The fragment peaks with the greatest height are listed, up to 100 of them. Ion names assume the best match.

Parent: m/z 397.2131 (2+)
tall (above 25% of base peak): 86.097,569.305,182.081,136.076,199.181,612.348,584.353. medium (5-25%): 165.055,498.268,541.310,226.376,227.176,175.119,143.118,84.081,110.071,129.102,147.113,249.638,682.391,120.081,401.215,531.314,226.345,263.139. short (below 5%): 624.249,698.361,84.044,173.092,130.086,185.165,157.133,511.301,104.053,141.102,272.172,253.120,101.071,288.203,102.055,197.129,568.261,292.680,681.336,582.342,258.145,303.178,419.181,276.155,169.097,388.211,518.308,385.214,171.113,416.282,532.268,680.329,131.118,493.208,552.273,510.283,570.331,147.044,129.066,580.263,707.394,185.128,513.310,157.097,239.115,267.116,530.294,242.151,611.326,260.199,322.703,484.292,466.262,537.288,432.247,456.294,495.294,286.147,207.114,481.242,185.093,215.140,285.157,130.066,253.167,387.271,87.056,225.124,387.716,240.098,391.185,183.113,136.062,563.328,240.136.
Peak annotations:
mz,ion
182.081,y1 +Y
253.120,y2 +A
680.329,y6
385.214,b3 +LRD
484.292,b4 +V
541.310,b5 +G
612.348,b6 +A
253.167,b2-NH3
456.294,a4
584.353,a6
388.211,prec-H2O(2+)
86.097,Imm-L/I
136.076,Imm-Y
Putative peptide: LRDVGAY
How sure: high, 95%
Modified residues: none | Chemical formula: C35H56N10O11 | Share of listed intensity explained: 40% | Backbone bonds with an ion: 5 of 6 | Protein: Plectin (PLEC, Q15149) | Precursor neutral mass: 792.412 Da | Residues whose order the peaks leave open: R2-D3

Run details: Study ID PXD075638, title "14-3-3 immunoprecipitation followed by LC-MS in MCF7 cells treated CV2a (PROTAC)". The sample was obtained from Homo sapiens. Recorded for this sample: strain: MCF7; material: cells; extract: pan-14-3-3 immunoprecipitation. Digestion: trypsin. Fragmentation was carried out by HCD, with Orbitrap Exploris 480 as the instrument.